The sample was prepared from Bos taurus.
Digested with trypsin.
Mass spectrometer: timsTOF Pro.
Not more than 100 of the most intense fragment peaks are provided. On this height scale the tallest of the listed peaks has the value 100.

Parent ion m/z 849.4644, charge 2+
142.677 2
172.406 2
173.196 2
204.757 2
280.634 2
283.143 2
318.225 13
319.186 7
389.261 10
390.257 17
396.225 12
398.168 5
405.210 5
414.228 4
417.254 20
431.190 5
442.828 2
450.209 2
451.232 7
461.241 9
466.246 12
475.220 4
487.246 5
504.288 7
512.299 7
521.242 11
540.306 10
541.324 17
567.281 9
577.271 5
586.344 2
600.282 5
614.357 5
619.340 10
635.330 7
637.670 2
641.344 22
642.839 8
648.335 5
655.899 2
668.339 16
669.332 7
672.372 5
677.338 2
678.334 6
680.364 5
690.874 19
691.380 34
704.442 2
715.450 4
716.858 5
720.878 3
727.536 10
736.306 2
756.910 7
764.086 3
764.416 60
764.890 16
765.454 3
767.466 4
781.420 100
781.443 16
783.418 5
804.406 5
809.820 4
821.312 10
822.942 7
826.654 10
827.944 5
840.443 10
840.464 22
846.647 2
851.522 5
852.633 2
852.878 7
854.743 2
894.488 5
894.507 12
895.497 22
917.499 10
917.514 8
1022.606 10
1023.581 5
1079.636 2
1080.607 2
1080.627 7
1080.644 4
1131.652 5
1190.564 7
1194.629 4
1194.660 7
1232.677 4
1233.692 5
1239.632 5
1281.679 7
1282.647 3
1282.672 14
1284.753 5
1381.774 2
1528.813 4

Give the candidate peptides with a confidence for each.
AVFVSDGKILTTGFSR
Certainty: 99%
Close rivals: none close

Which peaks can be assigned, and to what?
466.246 y4 | 567.281 y5 +T | 668.339 y6 +T | 781.420 y7 +L | 894.507 y8 +I | 1022.606 y9 +K | 1079.636 y10 +G | 540.306 y10^2+ | 1194.660 y11 +D | 1281.679 y12 +S | 641.344 y12^2+ | 690.874 y13^2+ +V | 764.416 y14^2+ +F | 417.254 b4 | 504.288 b5 +S | 917.514 b9 | 1131.652 b11 +LT | 1232.677 b12 +T | 840.464 precursor-H2O^2+

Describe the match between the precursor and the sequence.
The m/z calculates to 849.4647, so the error is -0.3 ppm.